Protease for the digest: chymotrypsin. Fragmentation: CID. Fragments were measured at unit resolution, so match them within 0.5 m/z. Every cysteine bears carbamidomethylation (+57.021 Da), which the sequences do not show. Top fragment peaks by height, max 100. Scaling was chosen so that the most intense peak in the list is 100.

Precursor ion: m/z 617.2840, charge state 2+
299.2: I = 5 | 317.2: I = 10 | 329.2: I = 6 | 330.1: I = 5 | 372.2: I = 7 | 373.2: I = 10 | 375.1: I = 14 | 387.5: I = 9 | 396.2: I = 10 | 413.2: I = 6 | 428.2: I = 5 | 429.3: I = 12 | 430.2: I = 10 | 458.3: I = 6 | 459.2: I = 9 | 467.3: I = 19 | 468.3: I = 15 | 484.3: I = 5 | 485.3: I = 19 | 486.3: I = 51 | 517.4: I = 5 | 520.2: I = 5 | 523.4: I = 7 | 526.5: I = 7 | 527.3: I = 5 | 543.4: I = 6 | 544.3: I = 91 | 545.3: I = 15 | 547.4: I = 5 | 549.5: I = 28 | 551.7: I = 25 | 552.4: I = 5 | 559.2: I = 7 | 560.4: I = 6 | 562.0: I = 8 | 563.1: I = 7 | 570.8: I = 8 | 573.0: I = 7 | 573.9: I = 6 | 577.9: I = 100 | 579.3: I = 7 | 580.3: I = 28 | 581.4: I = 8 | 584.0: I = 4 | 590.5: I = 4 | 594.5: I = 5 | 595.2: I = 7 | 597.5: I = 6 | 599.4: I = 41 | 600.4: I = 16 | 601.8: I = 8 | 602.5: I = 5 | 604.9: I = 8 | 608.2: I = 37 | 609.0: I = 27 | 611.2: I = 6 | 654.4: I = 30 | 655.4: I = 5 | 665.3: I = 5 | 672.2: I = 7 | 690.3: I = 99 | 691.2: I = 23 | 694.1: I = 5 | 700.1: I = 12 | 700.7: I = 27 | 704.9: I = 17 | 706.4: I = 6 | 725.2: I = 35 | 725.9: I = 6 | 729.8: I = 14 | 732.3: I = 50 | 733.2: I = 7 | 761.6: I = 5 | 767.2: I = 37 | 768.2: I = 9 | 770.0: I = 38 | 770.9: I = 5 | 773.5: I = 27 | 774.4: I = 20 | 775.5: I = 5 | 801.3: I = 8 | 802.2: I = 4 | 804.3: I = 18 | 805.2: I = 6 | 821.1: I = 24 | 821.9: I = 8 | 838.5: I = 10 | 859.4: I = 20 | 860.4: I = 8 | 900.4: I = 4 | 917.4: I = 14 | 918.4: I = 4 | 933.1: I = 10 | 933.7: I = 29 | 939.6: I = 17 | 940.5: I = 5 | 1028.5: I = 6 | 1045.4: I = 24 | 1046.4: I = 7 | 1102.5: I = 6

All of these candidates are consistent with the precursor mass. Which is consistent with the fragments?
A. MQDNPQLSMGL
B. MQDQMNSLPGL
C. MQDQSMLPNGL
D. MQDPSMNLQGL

D
Ion types: b and y; matched: 5 for A, 6 for B, 5 for C and 11 for D.

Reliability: very high
Peak annotations:
299.2: y3-H2O
317.2: y3
375.1: b3
413.2: y4-NH3
544.3: y5
545.3: y5 M+1
559.2: b5
608.2: p-H2O++
672.2: b6-H2O
690.3: b6
691.2: b6 M+1
804.3: b7
805.2: b7 M+1
859.4: y8
860.4: y8 M+1
900.4: b8-NH3
917.4: b8
918.4: b8 M+1
1028.5: b9-NH3
1045.4: b9
1046.4: b9 M+1